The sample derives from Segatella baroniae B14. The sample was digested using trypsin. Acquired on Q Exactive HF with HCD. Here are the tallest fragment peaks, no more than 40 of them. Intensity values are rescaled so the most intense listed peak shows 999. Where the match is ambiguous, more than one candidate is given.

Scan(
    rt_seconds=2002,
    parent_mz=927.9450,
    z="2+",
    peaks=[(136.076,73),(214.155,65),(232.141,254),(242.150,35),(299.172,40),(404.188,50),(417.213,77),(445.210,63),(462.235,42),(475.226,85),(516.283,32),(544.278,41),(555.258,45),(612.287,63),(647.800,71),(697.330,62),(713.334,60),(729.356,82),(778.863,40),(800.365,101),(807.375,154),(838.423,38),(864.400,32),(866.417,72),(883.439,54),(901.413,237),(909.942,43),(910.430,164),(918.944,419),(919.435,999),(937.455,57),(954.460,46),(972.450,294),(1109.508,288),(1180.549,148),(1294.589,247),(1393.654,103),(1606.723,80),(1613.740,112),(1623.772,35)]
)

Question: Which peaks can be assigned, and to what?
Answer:
232.141 y2 +GR
404.188 y4 +GD
475.226 y5 +A
612.287 y6 +H
713.334 y7 +T
800.365 y8 +S
901.413 y9 +T
972.450 y10 +A
1109.508 y11 +H
555.258 y11++
1180.549 y12 +A
1294.589 y13 +N
647.800 y13++
1393.654 y14 +V
697.330 y14++
778.863 y15++ +Y
1613.740 y16 +G
807.375 y16++
242.150 b2 +QI
299.172 b3 +G
462.235 b4 +Y
883.439 b8
445.210 b4-NH3
544.278 b5-NH3
729.356 b7-NH3
866.417 b8-NH3
937.455 b9-NH3
1606.723 b16-NH3
214.155 a2
918.944 precursor-H2O++
919.435 precursor-NH3++
136.076 Imm-Y

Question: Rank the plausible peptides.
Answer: QIGYVNAHATSTHAGDGR (very high, 99%)

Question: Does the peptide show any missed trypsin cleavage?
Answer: It has none.

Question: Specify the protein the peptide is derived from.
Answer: 3-oxoacyl-[acyl-carrier-protein] synthase 1 (PBR_1719, D8DVZ8), residues 293 to 310.